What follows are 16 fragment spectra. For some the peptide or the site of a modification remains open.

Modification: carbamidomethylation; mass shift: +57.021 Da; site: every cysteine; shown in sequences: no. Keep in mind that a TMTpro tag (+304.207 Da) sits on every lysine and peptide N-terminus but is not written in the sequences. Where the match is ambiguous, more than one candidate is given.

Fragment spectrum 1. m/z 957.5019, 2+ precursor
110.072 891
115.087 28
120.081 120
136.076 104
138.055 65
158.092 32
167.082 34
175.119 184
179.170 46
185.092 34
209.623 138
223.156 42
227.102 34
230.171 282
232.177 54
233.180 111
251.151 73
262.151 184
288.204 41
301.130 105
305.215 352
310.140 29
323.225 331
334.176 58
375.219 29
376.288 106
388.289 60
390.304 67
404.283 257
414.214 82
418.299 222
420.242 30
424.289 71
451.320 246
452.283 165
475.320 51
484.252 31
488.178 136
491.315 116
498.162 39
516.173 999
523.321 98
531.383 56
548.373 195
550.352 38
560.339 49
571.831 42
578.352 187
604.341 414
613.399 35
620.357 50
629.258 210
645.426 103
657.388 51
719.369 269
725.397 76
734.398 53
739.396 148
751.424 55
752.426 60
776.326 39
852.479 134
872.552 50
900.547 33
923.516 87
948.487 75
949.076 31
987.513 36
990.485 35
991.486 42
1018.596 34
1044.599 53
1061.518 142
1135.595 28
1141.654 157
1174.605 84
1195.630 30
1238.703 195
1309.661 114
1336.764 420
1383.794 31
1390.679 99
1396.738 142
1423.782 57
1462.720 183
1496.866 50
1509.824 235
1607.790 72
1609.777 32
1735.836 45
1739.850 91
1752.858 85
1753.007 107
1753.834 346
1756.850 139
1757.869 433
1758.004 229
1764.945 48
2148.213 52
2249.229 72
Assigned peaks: none made
Likeliest peptide: unassigned

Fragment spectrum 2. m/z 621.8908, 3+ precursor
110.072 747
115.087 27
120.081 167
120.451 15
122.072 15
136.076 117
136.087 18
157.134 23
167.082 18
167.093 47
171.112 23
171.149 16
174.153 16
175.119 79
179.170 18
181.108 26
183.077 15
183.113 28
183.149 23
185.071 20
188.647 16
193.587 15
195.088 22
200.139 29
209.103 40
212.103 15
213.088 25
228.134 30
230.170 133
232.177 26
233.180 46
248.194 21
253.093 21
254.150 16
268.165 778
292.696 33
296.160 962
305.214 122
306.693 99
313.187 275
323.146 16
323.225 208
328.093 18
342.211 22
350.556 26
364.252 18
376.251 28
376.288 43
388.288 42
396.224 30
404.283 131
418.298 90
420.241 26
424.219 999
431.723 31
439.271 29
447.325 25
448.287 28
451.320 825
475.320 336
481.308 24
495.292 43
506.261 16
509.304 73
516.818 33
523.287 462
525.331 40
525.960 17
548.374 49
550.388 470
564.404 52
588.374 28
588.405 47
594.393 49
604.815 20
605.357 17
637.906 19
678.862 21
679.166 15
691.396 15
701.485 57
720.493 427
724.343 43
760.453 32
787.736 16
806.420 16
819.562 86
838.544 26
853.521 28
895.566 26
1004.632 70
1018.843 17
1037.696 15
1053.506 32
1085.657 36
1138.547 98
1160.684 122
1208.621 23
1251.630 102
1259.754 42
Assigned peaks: none made
Likeliest peptide: not identified

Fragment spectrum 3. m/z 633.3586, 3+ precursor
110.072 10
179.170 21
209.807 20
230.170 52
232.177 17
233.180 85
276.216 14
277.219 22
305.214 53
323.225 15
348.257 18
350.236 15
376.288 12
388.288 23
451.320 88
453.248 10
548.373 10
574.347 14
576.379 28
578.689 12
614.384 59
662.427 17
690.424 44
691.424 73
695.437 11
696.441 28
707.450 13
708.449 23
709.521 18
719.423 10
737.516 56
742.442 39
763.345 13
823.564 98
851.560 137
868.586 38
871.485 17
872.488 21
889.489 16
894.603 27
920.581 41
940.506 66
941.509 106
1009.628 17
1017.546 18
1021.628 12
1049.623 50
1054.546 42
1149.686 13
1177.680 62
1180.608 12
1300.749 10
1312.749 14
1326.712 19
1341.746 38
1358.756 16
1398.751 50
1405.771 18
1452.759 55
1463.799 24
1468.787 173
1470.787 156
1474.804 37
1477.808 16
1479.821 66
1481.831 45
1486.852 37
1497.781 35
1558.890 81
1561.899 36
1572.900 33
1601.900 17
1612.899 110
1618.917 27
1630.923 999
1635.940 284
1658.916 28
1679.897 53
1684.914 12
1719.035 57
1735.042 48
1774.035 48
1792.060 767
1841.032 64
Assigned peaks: none made
Likeliest peptide: no peptide assigned

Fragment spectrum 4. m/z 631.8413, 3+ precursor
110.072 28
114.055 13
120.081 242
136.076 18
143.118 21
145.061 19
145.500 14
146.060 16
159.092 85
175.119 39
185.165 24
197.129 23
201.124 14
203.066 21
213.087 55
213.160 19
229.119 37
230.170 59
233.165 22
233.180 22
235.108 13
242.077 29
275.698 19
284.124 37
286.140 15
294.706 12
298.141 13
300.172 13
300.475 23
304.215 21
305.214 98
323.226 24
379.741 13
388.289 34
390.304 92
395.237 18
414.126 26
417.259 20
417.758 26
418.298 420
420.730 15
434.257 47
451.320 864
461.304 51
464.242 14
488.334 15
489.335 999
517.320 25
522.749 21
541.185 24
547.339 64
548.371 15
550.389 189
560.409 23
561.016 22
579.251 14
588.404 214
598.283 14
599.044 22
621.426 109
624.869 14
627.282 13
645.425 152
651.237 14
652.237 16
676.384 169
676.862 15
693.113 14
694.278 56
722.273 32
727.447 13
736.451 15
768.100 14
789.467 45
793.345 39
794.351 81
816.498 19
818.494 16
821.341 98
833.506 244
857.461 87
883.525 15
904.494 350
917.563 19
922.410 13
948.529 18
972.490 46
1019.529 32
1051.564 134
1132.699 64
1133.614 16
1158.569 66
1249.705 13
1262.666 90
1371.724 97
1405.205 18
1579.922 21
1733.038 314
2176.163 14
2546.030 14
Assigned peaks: none made
Likeliest peptide: none found

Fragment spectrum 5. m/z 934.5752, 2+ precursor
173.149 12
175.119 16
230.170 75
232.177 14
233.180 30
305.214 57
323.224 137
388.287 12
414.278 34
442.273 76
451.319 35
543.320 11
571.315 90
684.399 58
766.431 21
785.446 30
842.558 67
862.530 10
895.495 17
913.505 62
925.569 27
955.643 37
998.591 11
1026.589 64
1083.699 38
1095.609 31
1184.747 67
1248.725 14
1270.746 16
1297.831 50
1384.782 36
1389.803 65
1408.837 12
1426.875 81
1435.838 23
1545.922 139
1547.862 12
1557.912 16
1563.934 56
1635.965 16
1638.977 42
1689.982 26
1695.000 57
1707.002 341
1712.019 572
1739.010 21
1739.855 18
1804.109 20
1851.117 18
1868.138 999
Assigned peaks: 1868.138 precursor, 571.315 b2, 1184.747 y5, 684.399 b3, 305.214 intact tag, 1297.831 y6, 451.319 y1, 925.569 precursor-H2O^2+, 543.320 a2
Likeliest peptide: EHIEKATK (very weak, 15%); or HEIEKATK (very weak, 15%)

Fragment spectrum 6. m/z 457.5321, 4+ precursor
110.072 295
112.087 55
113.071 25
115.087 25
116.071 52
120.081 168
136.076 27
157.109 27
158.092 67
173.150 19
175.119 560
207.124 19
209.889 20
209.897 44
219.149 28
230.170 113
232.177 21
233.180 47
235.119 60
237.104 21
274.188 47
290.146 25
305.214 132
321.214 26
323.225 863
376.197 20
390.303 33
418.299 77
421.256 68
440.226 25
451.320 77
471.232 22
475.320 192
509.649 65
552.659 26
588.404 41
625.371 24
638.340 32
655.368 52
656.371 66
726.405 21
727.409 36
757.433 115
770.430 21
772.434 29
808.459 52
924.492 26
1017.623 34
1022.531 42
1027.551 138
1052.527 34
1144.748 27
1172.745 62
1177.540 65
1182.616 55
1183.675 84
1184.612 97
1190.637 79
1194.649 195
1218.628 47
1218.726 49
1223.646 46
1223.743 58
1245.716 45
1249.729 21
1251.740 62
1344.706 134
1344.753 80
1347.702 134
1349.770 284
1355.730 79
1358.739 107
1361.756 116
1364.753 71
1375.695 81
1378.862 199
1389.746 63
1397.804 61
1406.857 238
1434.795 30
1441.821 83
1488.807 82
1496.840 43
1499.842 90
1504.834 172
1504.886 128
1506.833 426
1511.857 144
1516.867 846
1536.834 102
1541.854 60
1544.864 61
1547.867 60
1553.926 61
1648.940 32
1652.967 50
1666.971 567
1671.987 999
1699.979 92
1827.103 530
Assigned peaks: none made
Likeliest peptide: no peptide assigned

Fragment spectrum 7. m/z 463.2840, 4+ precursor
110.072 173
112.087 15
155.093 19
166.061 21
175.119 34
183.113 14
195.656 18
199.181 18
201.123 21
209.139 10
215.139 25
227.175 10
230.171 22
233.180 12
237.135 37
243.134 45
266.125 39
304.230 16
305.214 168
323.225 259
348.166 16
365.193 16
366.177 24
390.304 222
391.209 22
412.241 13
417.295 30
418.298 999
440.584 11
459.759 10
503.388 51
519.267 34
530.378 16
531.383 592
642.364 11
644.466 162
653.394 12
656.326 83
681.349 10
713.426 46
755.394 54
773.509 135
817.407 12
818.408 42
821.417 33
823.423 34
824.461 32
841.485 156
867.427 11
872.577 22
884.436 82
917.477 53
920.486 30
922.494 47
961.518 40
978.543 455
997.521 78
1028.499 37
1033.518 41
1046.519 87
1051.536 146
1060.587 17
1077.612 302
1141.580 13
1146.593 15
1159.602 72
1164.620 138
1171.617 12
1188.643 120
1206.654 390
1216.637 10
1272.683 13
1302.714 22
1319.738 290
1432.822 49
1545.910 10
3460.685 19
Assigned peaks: none made
Likeliest peptide: no peptide assigned

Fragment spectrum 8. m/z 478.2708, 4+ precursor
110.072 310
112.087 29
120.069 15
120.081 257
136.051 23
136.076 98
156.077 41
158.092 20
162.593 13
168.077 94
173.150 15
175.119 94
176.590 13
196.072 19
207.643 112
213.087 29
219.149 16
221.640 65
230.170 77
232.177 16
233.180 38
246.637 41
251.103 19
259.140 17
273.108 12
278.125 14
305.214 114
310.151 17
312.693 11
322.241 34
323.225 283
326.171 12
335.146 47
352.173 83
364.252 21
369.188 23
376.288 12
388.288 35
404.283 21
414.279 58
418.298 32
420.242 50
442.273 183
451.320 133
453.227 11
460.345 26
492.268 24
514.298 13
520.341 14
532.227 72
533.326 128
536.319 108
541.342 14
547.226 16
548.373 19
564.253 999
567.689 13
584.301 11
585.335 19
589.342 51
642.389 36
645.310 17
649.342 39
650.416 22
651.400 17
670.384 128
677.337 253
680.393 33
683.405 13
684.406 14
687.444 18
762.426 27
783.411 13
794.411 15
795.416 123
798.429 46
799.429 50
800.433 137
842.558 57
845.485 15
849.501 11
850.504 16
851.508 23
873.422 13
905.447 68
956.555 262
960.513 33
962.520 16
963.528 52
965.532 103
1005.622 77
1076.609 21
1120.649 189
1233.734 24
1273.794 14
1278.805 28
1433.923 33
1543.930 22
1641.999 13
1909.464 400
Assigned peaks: none made
Likeliest peptide: not identified

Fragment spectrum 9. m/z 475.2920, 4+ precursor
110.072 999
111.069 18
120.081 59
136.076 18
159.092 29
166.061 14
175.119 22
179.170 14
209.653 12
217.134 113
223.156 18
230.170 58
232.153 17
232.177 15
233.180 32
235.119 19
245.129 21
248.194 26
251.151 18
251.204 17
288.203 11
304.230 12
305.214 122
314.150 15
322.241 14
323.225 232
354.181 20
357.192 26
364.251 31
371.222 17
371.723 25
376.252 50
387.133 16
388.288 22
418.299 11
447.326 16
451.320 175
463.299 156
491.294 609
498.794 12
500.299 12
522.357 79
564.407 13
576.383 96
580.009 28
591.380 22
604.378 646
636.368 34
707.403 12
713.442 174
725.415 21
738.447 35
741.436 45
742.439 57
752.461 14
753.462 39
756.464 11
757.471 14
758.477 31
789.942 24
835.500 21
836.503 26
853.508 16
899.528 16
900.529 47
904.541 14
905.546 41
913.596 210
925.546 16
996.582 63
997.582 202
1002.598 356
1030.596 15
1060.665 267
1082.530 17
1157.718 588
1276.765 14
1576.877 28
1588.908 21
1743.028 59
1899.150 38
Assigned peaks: none made
Likeliest peptide: no reliable match

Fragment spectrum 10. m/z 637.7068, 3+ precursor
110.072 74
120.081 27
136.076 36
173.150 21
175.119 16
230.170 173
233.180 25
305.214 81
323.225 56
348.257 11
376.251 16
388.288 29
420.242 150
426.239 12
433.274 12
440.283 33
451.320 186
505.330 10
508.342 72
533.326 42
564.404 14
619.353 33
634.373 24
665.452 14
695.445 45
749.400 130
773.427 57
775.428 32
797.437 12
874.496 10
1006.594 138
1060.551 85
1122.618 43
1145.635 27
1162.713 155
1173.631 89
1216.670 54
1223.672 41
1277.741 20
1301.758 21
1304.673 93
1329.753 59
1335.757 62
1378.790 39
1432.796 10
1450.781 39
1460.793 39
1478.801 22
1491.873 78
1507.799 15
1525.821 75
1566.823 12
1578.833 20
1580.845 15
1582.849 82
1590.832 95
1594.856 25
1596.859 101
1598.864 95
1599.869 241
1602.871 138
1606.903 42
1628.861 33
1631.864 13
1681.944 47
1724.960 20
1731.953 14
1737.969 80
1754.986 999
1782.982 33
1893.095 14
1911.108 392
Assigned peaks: none made
Likeliest peptide: unidentified

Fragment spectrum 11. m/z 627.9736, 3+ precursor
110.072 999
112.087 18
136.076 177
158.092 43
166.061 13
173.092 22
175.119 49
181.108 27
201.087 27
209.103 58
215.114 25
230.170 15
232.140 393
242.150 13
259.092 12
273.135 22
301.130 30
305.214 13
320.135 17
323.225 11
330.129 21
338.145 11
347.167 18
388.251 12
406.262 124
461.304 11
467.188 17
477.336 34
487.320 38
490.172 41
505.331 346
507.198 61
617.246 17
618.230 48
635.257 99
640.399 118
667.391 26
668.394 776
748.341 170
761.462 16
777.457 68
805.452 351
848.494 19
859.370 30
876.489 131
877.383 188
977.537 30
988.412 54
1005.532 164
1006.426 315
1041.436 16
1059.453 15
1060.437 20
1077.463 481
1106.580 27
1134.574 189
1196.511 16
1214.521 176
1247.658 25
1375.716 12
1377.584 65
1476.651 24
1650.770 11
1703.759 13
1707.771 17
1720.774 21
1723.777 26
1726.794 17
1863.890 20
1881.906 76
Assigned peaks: none made
Likeliest peptide: unknown

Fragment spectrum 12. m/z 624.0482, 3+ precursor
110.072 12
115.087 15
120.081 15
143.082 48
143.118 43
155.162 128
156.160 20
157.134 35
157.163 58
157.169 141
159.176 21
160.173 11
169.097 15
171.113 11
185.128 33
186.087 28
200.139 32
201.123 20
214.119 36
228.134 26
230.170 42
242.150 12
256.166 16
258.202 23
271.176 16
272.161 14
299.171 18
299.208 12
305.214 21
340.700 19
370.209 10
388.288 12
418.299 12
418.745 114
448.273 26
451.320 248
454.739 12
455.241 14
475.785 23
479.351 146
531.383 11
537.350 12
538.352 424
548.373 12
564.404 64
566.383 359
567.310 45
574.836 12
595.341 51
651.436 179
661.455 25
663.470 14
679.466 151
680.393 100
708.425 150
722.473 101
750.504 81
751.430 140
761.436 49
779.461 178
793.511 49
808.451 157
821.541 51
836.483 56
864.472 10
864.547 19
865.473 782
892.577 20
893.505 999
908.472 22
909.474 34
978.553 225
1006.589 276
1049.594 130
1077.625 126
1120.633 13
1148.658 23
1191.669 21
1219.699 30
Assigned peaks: 451.320 y1, 651.436 y3, 1049.594 b6, 564.404 y2, 821.541 y5, 1219.699 b8, 305.214 intact tag, 120.081 F immonium
Likeliest peptide: MNVPFRIGSIK (very weak, 25%)

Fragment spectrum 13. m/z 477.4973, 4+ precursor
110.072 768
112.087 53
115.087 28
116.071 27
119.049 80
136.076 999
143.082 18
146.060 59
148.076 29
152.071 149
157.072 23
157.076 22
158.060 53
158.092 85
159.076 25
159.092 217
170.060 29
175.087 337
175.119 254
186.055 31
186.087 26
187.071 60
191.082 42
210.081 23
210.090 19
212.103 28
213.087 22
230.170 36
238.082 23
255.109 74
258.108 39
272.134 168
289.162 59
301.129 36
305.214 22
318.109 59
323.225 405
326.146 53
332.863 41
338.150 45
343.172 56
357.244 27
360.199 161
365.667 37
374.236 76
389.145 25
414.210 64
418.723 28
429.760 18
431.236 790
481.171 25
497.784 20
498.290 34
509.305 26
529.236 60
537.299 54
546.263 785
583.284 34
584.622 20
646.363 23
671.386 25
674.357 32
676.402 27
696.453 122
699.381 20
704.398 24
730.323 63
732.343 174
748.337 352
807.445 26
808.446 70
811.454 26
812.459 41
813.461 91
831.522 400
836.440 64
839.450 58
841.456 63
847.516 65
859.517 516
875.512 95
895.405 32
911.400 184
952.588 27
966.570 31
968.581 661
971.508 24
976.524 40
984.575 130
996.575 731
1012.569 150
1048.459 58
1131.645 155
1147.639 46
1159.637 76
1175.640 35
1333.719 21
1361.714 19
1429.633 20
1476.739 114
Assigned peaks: none made
Likeliest peptide: not identified

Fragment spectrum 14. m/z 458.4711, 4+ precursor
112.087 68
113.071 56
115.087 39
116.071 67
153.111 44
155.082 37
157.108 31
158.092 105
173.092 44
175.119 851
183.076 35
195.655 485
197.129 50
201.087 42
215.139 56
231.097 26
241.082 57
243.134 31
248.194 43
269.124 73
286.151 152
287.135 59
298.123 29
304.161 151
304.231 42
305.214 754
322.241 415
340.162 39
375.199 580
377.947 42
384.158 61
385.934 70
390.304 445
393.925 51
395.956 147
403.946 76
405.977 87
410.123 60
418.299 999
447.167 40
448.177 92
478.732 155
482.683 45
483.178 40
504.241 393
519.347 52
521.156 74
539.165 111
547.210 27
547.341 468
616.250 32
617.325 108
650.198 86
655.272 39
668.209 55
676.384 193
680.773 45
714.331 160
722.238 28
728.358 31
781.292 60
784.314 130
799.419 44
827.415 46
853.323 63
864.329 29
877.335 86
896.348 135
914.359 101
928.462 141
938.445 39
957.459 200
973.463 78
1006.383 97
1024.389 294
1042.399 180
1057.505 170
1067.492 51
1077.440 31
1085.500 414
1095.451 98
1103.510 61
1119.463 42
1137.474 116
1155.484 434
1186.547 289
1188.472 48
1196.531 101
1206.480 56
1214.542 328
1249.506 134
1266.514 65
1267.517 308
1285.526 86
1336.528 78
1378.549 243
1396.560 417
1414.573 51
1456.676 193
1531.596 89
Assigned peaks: none made
Likeliest peptide: no reliable match

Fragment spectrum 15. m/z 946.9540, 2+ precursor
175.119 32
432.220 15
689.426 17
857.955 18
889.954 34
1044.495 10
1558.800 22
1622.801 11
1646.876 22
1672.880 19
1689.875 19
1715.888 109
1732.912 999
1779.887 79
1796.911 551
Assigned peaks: none made
Likeliest peptide: unassigned

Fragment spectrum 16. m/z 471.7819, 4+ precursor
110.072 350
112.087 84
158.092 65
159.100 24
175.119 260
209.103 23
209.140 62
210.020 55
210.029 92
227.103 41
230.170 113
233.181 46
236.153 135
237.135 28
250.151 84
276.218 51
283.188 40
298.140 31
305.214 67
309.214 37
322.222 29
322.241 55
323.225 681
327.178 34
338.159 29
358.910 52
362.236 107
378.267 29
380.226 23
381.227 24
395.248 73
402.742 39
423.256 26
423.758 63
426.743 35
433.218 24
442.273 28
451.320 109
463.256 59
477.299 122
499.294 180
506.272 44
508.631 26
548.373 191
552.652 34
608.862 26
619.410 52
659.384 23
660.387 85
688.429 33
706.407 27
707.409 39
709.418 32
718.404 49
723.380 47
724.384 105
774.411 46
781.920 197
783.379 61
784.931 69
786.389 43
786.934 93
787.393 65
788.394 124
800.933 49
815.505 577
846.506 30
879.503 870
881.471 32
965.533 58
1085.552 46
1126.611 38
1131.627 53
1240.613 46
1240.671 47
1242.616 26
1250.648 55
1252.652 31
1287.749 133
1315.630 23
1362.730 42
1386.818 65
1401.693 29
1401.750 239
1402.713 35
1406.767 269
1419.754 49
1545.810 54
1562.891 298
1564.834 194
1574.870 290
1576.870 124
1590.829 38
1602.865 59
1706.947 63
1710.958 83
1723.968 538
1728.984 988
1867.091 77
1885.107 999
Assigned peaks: none made
Likeliest peptide: unknown

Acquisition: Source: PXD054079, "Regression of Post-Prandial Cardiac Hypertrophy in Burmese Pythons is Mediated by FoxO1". Origin (species): Python bivittatus. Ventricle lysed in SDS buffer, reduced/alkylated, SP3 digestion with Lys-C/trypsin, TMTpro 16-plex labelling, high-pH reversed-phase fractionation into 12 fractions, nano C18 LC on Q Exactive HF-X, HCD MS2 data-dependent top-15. Proteins were subjected to digestion with trypsin. Note that the instrument was Q Exactive HF-X. Charge deconvolution was applied to those fragments whose charge was readable.